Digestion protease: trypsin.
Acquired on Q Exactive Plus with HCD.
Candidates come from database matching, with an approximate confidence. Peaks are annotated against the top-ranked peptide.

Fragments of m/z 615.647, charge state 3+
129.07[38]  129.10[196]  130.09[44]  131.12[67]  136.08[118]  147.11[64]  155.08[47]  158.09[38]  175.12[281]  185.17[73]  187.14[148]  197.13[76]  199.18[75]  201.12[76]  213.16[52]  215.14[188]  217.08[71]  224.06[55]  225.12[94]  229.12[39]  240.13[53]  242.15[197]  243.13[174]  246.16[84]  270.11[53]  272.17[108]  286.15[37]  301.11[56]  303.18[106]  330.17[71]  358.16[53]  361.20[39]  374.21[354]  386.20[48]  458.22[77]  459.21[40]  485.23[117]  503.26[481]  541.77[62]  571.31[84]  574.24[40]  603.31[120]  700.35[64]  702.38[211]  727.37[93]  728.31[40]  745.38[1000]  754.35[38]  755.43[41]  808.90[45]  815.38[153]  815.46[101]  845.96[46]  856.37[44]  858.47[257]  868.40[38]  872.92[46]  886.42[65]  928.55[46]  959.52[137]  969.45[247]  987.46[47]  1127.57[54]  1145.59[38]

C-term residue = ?
Arginine, i.e. R.

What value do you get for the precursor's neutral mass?
Multiplying (m/z − 1.00728) by 3 gives a neutral mass of 1843.919 Da.

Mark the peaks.
  175.12 y1
  303.18 y2
  374.21 y3
  503.26 y4
  745.38 y6
  858.47 y7
  959.52 y8
  1145.59 y10
  242.15 b2
  458.22 b4
  571.31 b5
  700.35 b6
  815.38 b7
  886.42 b8
  987.46 b9
  158.09 y1-NH3
  286.15 y2-NH3
  727.37 y6-H2O
  1127.57 y10-H2O
  225.12 b2-NH3
  868.40 b8-H2O
  969.45 b9-H2O
  187.14 internal TI-CO
  197.13 internal TI-H2O
  215.14 internal TI
  217.08 internal SE
  243.13 internal EL
  330.17 internal SEL
  358.16 internal LED
  459.21 internal SELE

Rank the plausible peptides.
IQSELEDATIELEAQR 99%

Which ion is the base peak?
m/z 745.38 is due to y6, that is, the last 6 residues (ELEAQR), charge 1+.

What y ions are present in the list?
y1, y2, y3, y4, y6, y7, y8 and y10.

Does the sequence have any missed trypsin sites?
No missed cleavages.

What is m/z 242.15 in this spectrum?
The peak at m/z 242.15 is the ion b2, which here means the first 2 residues (IQ), charge 1+.